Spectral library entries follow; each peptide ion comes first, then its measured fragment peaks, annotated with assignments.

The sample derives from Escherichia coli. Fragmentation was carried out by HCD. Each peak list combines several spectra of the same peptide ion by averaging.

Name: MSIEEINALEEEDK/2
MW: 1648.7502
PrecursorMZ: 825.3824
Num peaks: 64
101.071 47
102.055 36 E immonium
104.053 60 M immonium
110.071 67
120.081 46
129.102 62 y1-H2O
130.086 33 y1-NH3
136.076 89
143.118 20
146.064 30
147.113 56 y1
157.134 19 int AL-CO
158.093 19 int NA-CO
159.092 17
171.113 22
173.129 67 int SI-CO
175.119 65
183.113 16 int SI-H2O
185.129 28 int AL
186.087 30 int NA
187.144 17
191.085 60 a2
197.128 23
199.181 17
201.070 44 b2-H2O
201.124 49 int SI
204.135 18
215.139 49
216.098 16
219.080 100 b2
226.119 16
228.134 31 int IN
231.098 16 int EE-CO
241.082 24 int EE-H2O
244.093 16
247.109 25
249.160 33
259.092 60 int EE
262.140 50 y2
293.114 15
314.152 70 b3-H2O
330.166 23 int SIE
332.164 21 b3
339.167 19 int EIN-H2O
357.177 21 int EIN
373.173 34 y3-H2O
391.184 29 y3
410.204 16
441.199 16
459.210 21 int SIEE
461.207 19 b4
502.216 31 y4-H2O
520.225 59 y4
539.246 19
631.253 25 y5-H2O
649.268 69 y5
762.352 53 y6
816.367 35
833.390 45 y7
930.410 15 y8-NH3
947.432 78 y8
1060.515 45 y9
1189.562 37 y10
1318.604 42 y11
Reliability: near certain, 99%

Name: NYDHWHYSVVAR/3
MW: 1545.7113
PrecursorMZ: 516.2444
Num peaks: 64
120.081 10
129.102 10
130.067 10
131.082 9
136.076 100 Y immonium
146.060 9
147.113 13
157.133 7
158.092 9 y1-NH3
159.077 7
159.092 17 W immonium
175.091 25
175.119 43 y1
185.092 6
187.144 61
203.085 32
215.139 29
225.098 6 int DH-CO
229.130 9 y2-NH3
233.092 13
243.134 12
246.156 20 y2
250.119 40 a2
253.093 30 int DH
260.198 7
288.204 11
296.151 12
302.251 6
316.169 8
345.224 22 y3
361.146 7
375.199 6
404.663 6
413.175 6
413.676 7
416.227 7 y7^2
426.141 8
439.174 9 int DHW
444.293 22 y4
473.283 10
488.284 8
499.286 10
500.270 12
500.757 6 y8-NH3^2
509.266 6 y8^2
531.326 63 y5
577.797 10 y9^2
587.329 28
590.280 6
602.388 8
616.342 6
635.311 7 y10^2
687.379 12
694.389 45 y6
716.373 23
717.364 9
721.830 11
722.333 11
816.423 23
829.454 20
831.449 40 y7
873.496 6
900.491 10
1017.529 13 y8
Reliability: near certain, 99%

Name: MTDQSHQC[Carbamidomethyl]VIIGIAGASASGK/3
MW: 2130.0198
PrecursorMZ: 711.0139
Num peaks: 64
147.113 6 y1
160.079 14
166.086 7
171.076 13
175.119 9
187.144 9
198.087 6
199.180 10
202.082 37
204.134 13 y2
205.100 11 a2
215.139 9
233.095 13 b2
269.124 7
271.104 6
285.119 11
289.113 6
291.166 34 y3
301.779 26
303.129 11 int SASG
315.165 12
319.106 6
362.203 15 y4
375.235 7
382.135 8
398.202 38
400.145 6
416.214 14
417.171 8
449.235 25 y5
462.266 33
469.167 15
487.177 7
494.683 7 b8^2
501.249 5 int QC[Carbamidomethyl]VI
504.204 6
520.272 15 y6
530.220 10
544.218 8 b9^2
577.293 88 y7
582.251 8
591.309 39
648.330 83 y8
704.393 47
761.415 20 y9
805.439 77
818.436 100 y10
828.330 12 b7
855.339 5
895.508 7
918.524 58
931.521 46 y11
956.387 8
987.545 6
988.359 22 b8
996.416 8
1005.556 53
1044.604 11 y12
1059.431 6 a9
1087.428 55 b9
1119.600 36
1200.513 37 b10
1206.629 18
1370.621 13 b12
Reliability: near certain, 99%

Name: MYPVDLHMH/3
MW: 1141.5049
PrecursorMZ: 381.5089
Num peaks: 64
84.045 15
84.081 27
86.097 100 L/I immonium
88.040 9 D immonium
102.055 8
104.053 53 M immonium
110.072 69 H immonium
120.081 24
121.065 4
126.055 4
129.102 18
130.065 5
130.086 7
132.102 6
136.076 45 Y immonium
143.118 31
146.060 6
147.113 11
148.076 8
150.058 8
156.077 42 y1
158.093 3
166.061 5
169.134 51 int PV-CO
171.113 5
175.119 13
181.109 8
185.165 4
187.108 11
192.077 9
193.096 6
197.128 15 int PV
201.123 8
209.104 27
222.095 36
229.100 9
251.150 7 int LH
262.151 11
267.116 67 a2
269.107 12 y2-H2O
285.135 6
287.117 14 y2
295.111 3 b2
306.159 6
312.155 12 int PVD
339.239 4
349.128 4
366.177 18 int DLH
375.236 5
424.176 9 y3
424.708 10 y7^2
435.178 6
446.272 3
449.192 4
465.247 5 int VDLH
497.218 6 int DLHM
506.239 7 y8^2
534.304 3
537.260 6 y4
562.299 6 int PVDLH
596.286 6
652.287 17 y5
751.355 10 y6
765.524 7
Reliability: near certain, 99%